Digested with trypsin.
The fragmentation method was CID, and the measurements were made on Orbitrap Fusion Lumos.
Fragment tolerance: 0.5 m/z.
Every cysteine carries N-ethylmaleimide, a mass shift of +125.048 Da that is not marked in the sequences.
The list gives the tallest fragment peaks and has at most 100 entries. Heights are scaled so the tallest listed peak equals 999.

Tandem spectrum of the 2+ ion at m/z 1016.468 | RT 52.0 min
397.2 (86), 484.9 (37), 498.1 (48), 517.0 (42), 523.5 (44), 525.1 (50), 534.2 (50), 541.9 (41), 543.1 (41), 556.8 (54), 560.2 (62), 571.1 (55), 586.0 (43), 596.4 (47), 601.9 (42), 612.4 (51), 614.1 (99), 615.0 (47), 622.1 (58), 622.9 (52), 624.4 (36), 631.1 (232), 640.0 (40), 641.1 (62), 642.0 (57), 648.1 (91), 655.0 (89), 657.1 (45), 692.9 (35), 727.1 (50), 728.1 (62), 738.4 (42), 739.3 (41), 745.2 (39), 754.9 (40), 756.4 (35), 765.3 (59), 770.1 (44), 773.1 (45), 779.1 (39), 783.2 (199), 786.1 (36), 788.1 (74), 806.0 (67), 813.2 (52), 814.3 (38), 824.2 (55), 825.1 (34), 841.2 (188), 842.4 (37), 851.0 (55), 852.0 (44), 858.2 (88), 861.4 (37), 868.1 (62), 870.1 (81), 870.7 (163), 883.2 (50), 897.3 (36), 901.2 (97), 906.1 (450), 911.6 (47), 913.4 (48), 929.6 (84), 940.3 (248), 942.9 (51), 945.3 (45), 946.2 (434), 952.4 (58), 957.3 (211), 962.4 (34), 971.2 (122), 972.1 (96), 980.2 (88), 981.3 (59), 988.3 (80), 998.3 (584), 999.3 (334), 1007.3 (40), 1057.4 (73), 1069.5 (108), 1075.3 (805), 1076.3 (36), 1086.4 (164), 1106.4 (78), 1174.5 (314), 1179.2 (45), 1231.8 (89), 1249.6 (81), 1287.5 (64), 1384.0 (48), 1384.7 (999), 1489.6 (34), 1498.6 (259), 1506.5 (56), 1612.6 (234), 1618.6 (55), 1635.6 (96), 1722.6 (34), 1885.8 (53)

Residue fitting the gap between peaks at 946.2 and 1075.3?
Observed 129.1, residue mass 129.0, matched to glutamate (E).

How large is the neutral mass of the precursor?
The neutral mass is 2030.921 Da, from (m/z − 1.00728) × 2.

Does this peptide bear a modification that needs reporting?
No modifications to list.

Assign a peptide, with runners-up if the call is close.
- GYAQNNPIVEYQEESYK, 0.99

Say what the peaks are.
397.2 y3 +SYK; 655.0 y5 +EE; 783.2 y6 +Q; 946.2 y7 +Y; 1075.3 y8 +E; 1174.5 y9 +V; 1287.5 y10 +I; 1384.7 y11 +P; 1498.6 y12 +N; 1612.6 y13 +N; 870.7 y14^2 +Q; 906.1 y15^2 +A; 988.3 y16^2 +Y; 534.2 b5; 648.1 b6 +N; 745.2 b7 +P; 858.2 b8 +I; 957.3 b9 +V; 1086.4 b10 +E; 1249.6 b11 +Y; 1506.5 b13 +QE; 1635.6 b14 +E; 1722.6 b15 +S; 1885.8 b16 +Y; 765.3 y6-H2O; 1057.4 y8-H2O; 631.1 b6-NH3; 727.1 b7-H2O; 728.1 b7-NH3; 841.2 b8-NH3; 940.3 b9-NH3; 1069.5 b10-NH3; 1489.6 b13-NH3; 1618.6 b14-NH3; 1007.3 p-H2O^2; 1076.3 y8 isotope